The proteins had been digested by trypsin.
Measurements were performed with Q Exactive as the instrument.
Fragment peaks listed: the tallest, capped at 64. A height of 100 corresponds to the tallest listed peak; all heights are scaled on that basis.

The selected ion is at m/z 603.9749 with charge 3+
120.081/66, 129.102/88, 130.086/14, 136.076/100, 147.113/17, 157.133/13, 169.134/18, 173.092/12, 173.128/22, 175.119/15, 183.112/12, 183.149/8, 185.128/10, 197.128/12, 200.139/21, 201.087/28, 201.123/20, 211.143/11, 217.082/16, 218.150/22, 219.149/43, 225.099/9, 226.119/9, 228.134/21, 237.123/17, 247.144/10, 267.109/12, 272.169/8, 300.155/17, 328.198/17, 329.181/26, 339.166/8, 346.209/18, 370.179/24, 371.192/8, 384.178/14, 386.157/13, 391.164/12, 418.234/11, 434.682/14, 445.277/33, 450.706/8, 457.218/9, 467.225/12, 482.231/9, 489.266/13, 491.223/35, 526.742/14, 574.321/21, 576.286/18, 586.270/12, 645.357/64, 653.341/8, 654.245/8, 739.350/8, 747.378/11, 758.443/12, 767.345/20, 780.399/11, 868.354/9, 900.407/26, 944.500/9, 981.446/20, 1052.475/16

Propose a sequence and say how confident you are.
ISHEHYVDAIAEVQAK, near certain, 99%

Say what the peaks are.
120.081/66 n/a, 129.102/88 y1-18, 130.086/14 y1-17, 136.076/100 immonium Y, 147.113/17 y1, 157.133/13 internal AI-28, 169.134/18 n/a, 173.092/12 internal AE-28, 173.128/22 a2, 175.119/15 n/a, 183.112/12 b2-18, 183.149/8 n/a, 185.128/10 internal AI, 197.128/12 n/a, 200.139/21 y2-18, 201.087/28 internal AE, 201.123/20 b2, 211.143/11 n/a, 217.082/16 n/a, 218.150/22 y2, 219.149/43 n/a, 225.099/9 internal SH, 226.119/9 n/a, 228.134/21 internal VQ, 237.123/17 n/a, 247.144/10 n/a, 267.109/12 internal HE, 272.169/8 n/a, 300.155/17 internal DAI, 328.198/17 y3-18, 329.181/26 y3-17, 339.166/8 n/a, 346.209/18 y3, 370.179/24 n/a, 371.192/8 internal DAIA, 384.178/14 b6^2+, 386.157/13 n/a, 391.164/12 n/a, 418.234/11 n/a, 434.682/14 n/a, 445.277/33 y4, 450.706/8 n/a, 457.218/9 n/a, 467.225/12 b4, 482.231/9 n/a, 489.266/13 n/a, 491.223/35 b8^2+, 526.742/14 b9^2+, 574.321/21 y5, 576.286/18 n/a, 586.270/12 b5-18, 645.357/64 y6, 653.341/8 n/a, 654.245/8 n/a, 739.350/8 a6, 747.378/11 n/a, 758.443/12 y7, 767.345/20 b6, 780.399/11 n/a, 868.354/9 n/a, 900.407/26 n/a, 944.500/9 y9, 981.446/20 b8, 1052.475/16 b9

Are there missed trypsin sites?
None present.

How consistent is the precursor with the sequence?
The calculated m/z equals 603.9758; accordingly, the error equals -1.6 ppm.